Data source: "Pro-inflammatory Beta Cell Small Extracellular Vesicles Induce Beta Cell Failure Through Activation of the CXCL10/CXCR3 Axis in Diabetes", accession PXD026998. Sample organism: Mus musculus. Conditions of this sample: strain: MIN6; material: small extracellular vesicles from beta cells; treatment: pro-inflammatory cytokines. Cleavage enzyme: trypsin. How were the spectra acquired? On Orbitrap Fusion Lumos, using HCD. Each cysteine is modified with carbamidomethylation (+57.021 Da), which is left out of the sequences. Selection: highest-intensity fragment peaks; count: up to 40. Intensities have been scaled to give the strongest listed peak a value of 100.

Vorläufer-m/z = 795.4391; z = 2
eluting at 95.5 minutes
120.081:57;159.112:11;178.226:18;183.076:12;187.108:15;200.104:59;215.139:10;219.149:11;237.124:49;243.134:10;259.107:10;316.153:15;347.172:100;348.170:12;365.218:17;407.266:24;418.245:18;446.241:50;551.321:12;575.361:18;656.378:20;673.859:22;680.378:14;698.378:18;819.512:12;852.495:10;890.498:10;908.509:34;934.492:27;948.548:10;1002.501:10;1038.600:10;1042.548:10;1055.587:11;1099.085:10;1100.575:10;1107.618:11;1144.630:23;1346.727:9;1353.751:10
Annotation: y2 +FA = 237.124; y9 = 934.492; y11 +PL = 1144.630; b2 +AQ = 200.104; b3 +F = 347.172; b4 +V = 446.241; b6 +PL = 656.378; b8 +PV = 852.495; b10 +SV = 1038.600; b13 +SVE = 1353.751; b2-NH3 = 183.076; b11-H2O = 1107.618; a4 = 418.245; internal VS-CO = 159.112; internal VS = 187.108; internal SVE = 316.153; internal VPLP = 407.266; immonium F = 120.081
Suggested sequence: AQFVPLPVSVSVEFA (highly likely)
Modified residues: none
Formula: C76H116N16O21
Monoisotopic mass: 1588.8501 Da
Share of listed intensity explained: 64%
Taxon: Bos taurus
Specificity: one end was not made by the enzyme